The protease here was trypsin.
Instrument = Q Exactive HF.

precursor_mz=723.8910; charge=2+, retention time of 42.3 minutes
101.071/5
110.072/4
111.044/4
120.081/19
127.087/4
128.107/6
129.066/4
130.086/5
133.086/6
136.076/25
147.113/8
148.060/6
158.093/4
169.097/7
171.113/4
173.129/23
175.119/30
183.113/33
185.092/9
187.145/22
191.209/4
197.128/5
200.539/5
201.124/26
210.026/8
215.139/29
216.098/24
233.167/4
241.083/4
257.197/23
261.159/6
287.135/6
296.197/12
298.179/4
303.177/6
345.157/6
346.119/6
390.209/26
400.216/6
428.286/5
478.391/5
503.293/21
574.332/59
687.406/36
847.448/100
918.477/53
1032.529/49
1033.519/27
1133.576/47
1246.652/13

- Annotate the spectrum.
  y1 +R = 175.119 | y2 +Q = 303.177 | y3 +S = 390.209 | y4 +L = 503.293 | y5 +A = 574.332 | y6 +I = 687.406 | y7 +C[Carbamidomethyl] = 847.448 | y8 +A = 918.477 | y9 +N = 1032.529 | y10 +T = 1133.576 | y11 +L = 1246.652 | b2 +VT = 201.124 | y1-NH3 = 158.093 | b2-H2O = 183.113 | b3-H2O = 296.197 | a2 = 173.129 | internal TL-CO = 187.145 | internal TL-H2O = 197.128 | internal TL = 215.139 | internal TN = 216.098 | internal TNA = 287.135 | internal AC[Carbamidomethyl]I = 345.157 | internal NAC[Carbamidomethyl] = 346.119 | internal LTNA = 400.216 | imm. Q = 101.071

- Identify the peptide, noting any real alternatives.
    VTLTNAC[Carbamidomethyl]IALSQR: 99%

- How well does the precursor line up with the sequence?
  The error is +1.0 ppm, given a calculated m/z of 723.8903.